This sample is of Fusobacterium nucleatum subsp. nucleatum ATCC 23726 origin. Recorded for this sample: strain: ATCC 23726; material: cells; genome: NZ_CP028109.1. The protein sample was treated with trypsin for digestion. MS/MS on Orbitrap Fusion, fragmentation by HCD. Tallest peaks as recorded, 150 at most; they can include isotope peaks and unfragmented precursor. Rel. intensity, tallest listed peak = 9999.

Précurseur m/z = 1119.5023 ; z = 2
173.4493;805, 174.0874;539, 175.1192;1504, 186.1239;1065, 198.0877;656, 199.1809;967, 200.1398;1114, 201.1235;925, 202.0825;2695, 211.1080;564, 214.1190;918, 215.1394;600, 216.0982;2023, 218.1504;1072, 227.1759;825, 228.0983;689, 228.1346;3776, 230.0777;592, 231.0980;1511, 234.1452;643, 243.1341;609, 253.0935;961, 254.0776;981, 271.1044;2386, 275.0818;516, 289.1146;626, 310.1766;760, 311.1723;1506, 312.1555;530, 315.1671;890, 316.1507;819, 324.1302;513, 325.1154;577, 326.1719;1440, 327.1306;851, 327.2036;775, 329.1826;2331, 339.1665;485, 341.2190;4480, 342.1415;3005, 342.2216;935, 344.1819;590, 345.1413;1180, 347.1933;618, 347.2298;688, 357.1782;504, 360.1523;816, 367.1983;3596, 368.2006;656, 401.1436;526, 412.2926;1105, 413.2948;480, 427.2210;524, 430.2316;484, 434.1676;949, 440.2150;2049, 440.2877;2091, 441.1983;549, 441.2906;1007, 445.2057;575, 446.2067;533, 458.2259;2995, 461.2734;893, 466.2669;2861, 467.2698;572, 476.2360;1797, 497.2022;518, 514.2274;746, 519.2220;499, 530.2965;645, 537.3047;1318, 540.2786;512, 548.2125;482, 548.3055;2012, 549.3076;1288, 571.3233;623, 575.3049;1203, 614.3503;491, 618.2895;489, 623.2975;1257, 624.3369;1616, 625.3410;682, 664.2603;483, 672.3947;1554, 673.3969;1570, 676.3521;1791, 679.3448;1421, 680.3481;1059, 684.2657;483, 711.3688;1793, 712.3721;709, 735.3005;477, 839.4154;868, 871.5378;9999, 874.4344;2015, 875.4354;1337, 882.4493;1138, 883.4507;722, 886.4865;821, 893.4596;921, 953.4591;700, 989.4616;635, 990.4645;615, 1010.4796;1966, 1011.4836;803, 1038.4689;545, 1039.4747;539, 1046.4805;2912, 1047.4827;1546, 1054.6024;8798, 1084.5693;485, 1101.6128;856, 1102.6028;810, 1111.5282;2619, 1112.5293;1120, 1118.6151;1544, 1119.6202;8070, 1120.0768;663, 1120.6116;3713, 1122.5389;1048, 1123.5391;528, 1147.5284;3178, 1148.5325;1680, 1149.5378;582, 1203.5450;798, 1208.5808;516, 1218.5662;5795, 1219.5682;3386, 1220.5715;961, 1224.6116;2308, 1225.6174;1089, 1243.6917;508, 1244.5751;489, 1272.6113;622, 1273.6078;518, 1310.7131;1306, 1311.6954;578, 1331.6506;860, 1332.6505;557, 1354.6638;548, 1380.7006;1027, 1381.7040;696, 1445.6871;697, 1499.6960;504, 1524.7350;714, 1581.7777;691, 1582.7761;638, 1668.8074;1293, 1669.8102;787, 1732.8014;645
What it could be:
1) NSSAFGNDNIATGDYSSAVGYK [almost certain]
Calculated monoisotopic mass: 2236.9873 Da; Share of listed intensity explained: 28%; Bond coverage: 16 of 21; Organism: Fusobacterium nucleatum; Neutral mass: 2236.990 Da; Order not shown by the fragments: N1-S2, F5-D8, Y21-K22
Interpreted peaks:
310.1766: y2
367.1983: y3
466.2669: y4
537.3047: y5
624.3369: y6
711.3688: y7
874.4344: y8
989.4616: y9
1046.4805: y10
1147.5284: y11
1218.5662: y12
1331.6506: y13
1445.6871: y14
202.0825: b2
289.1146: b3
360.1523: b4
271.1044: b3-18
342.1415: b4-18
174.0874: a2
315.1671: internal SAVG
345.1413: internal ATGD
401.1436: internal GNDN
434.1676: internal FGND
368.2006: y3 13C
467.2698: y4 13C
625.3410: y6 13C
712.3721: y7 13C
875.4354: y8 13C
990.4645: y9 13C
1047.4827: y10 13C
1148.5325: y11 13C
1149.5378: y11 13C2
1219.5682: y12 13C
1220.5715: y12 13C2
1332.6505: y13 13C
Probable co-eluting peptide: INTEISGGSGVITGNYTVEEAK [z=2] - y2 218.1504, b2 228.1346, b3 329.1826, y3 347.1933, b4 458.2259, y4 476.2360, y5 575.3049, y6 676.3521, y7 839.4154, y8 953.4591, y9 1010.4796, y10 1111.5282, y11 1224.6116, y13 1380.7006, y16 1581.7777, y17 1668.8074